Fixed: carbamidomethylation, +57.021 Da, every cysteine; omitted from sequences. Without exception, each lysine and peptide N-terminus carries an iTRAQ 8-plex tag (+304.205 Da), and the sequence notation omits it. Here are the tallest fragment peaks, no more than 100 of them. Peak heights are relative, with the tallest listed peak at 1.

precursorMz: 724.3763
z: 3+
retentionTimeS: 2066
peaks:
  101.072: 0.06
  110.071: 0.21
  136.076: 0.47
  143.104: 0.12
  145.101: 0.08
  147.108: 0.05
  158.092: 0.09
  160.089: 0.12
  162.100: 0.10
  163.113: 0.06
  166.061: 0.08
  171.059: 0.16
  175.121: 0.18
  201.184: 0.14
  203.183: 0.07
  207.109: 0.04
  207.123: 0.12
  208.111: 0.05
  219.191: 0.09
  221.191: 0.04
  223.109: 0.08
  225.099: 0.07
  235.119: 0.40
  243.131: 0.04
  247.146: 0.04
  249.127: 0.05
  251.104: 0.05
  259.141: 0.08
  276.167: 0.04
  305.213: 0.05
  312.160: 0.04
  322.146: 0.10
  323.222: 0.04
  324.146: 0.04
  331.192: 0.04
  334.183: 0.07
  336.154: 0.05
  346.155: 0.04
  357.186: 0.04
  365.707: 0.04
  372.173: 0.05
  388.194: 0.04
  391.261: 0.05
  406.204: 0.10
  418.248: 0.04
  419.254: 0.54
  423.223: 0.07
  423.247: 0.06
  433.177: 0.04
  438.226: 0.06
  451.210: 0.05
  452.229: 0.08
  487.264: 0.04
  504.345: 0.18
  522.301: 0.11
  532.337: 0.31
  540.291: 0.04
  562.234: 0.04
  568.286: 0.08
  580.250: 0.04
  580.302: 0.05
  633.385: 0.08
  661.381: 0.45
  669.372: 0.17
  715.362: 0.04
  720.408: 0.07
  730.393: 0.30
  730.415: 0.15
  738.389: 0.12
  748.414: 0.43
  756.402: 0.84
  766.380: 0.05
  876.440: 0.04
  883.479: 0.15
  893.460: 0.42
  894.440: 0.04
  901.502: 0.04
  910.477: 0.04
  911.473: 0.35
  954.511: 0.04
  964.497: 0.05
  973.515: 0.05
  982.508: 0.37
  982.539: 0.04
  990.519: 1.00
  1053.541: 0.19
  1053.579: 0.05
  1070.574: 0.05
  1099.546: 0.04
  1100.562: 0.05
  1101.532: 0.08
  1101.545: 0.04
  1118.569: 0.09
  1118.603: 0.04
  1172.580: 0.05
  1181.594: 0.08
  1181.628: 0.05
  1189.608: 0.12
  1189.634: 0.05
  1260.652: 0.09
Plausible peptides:
1. NLESYAAQPHSFVFTR [0.99]
Calculated monoisotopic mass: 2170.1114 Da
Intensity explained: 73%
Cleavages seen: 14 of 15
Precursor neutral mass: 2170.107 Da
Interpreted peaks:
* 101.07 = imm Q
* 110.07 = imm H
* 136.08 = imm Y
* 158.09 = y1-NH3
* 175.12 = y1
* 207.12 = internal-PH-CO
* 225.10 = internal-HS
* 235.12 = internal-PH
* 247.15 = internal-FV
* 251.10 = internal-SY
* 259.14 = y2-NH3
* 276.17 = y2
* 305.21 = cleaved tag
* 391.26 = a1
* 406.20 = y3-NH3
* 419.25 = b1
* 438.23 = y7-H2O++
* 504.35 = a2
* 522.30 = y4
* 532.34 = b2
* 568.29 = internal-PHSFV
* 633.39 = a3
* 661.38 = b3
* 669.37 = y5
* 730.39 = b4-H2O
* 738.39 = y6-H2O
* 748.41 = b4
* 756.40 = y6
* 876.44 = y7-NH3
* 883.48 = a5
* 893.46 = y7
* 894.44 = b5-NH3
* 911.47 = b5
* 954.51 = a6
* 964.50 = b6-H2O
* 982.51 = b6
* 990.52 = y8
* 1053.54 = b7
* 1100.56 = y9-H2O
* 1101.55 = y9-NH3
* 1118.57 = y9
* 1172.58 = y10-NH3
* 1181.59 = b8
* 1189.61 = y10
* 1260.65 = y11

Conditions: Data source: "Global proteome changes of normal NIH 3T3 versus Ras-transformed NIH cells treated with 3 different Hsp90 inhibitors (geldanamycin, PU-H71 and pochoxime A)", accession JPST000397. Sampled organism(s): Mus musculus. Recorded for this sample: material: cultured fibroblast cells; time: 24 h treatment; medium: DMEM with 10% fetal bovine serum; mixed in run: normal NIH-3T3 and Ras-transformed NIH-3T3 cells treated with vehicle (DMSO), geldanamycin, PU-H71 or pochoxime A. Digested with trypsin. The data come from TripleTOF 5600.